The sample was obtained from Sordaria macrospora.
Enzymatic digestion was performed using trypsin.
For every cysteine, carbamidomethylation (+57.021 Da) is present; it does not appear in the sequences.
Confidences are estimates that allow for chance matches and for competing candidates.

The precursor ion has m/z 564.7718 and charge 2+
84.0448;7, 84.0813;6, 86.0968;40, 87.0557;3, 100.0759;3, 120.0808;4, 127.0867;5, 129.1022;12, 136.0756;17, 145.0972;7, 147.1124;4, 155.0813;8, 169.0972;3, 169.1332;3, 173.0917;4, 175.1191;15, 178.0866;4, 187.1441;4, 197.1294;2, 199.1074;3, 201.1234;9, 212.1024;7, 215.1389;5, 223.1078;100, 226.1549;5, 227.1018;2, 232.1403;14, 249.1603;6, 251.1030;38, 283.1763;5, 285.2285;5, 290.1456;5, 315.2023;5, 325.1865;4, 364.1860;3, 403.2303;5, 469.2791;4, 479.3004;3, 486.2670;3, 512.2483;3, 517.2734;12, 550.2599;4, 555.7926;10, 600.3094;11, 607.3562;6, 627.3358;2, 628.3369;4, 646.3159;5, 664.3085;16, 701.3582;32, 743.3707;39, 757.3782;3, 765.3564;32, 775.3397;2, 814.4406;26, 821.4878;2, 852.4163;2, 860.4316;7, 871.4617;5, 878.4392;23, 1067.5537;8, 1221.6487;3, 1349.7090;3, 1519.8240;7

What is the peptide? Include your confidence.
1) SYLTNM[+15.9949]LDR | 99%

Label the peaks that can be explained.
{"223.1078": "a2+", "86.0968": "imm. L/I", "251.1030": "b2+", "701.3582": "y6-CH4SO+", "765.3564": "y6+", "814.4406": "y7-CH4SO+", "878.4392": "y7+", "136.0756": "imm. Y", "664.3085": "y5+", "175.1191": "y1+", "600.3094": "y5-CH4SO+", "860.4316": "y7-H2O+", "215.1389": "internal LT", "290.1456": "y2+", "403.2303": "y3+", "187.1441": "internal LT-CO", "550.2599": "y4+", "364.1860": "b3+", "87.0557": "imm. N", "486.2670": "y4-CH4SO+", "512.2483": "y8-H2O++", "197.1294": "internal LT-H2O"}